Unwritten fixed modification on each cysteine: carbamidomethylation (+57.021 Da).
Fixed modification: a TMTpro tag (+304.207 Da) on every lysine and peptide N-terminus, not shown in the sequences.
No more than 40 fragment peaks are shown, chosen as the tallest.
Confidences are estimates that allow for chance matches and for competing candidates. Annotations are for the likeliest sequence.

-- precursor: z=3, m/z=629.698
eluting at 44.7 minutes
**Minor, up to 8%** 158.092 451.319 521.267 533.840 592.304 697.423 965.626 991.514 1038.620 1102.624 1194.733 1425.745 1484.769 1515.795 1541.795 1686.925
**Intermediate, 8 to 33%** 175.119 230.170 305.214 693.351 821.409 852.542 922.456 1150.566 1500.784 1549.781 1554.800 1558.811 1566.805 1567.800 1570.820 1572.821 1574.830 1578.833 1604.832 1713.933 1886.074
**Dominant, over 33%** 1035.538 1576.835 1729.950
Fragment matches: 1035.54 = y10; 175.12 = y1; 852.54 = b2; 1150.57 = y11; 922.46 = y9; 305.21 = intact tag; 693.35 = y7; 821.41 = y8; 592.30 = y6; 1194.73 = b5; 533.84 = b4++; 158.09 = y1-NH3; 965.63 = b3; 521.27 = y5
Plausible peptides:
* KDLTQTASSTAR	99%
PTMs: only the fixed ones
Molecular formula: C67[13C]14H141N19[15N]4O27
Intensity explained: 30%
Bonds covered: 8 of 11
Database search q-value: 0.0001
Organism: Mus musculus
Precursor neutral mass: 1886.072 Da
Order not shown by the fragments: S8-A11

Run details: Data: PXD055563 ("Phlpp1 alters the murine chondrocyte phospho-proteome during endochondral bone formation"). Material from Mus musculus was analysed. Conditions of this sample: material: chondrocytes; extract: total protein (unenriched); fraction: 11. The protein sample was treated with trypsin for digestion. The mass spectrometer used for acquisition was Orbitrap Fusion Lumos.